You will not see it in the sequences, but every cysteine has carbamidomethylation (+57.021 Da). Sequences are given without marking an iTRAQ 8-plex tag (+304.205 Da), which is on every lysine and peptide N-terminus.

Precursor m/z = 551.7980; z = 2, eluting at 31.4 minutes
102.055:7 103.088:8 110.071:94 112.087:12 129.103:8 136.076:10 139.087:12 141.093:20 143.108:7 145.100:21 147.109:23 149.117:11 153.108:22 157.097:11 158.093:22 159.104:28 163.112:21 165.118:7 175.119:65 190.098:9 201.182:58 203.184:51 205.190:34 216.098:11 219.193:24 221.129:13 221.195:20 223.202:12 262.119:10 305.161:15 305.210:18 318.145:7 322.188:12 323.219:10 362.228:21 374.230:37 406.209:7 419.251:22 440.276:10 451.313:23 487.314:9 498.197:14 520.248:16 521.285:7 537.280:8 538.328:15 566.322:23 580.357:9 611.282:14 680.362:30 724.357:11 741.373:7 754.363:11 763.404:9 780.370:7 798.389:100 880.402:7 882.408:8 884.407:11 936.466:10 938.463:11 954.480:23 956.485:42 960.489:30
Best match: GGFNTFR
Confidence: near certain
Next best: nothing close
Elemental formula: C43[13C]7H75N14[15N]O13 | Calculated mass: 1101.5874 Da | Explained intensity: 24% | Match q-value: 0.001 | Residues whose order the peaks leave open: none
Annotation: 112.087 = R-NH3 immonium; 158.093 = y1-NH3+; 175.119 = y1+; 305.161 = y2-NH3+; 305.210 = cleaved tag; 322.188 = y2+; 362.228 = b1+; 406.209 = y3-NH3+; 419.251 = b2+; 520.248 = y4-NH3+; 537.280 = y4+; 538.328 = a3+; 566.322 = b3+; 680.362 = b4+; 741.373 = y6+; 763.404 = b5-H2O+

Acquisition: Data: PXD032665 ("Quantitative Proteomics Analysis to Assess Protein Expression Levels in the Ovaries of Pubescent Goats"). Taxon: Capra hircus. Sample details: strain: Anhui white goat; material: ovary; itraq mix: prepubertal and pubertal ovaries. Digestion: trypsin. Acquired on Q Exactive HF.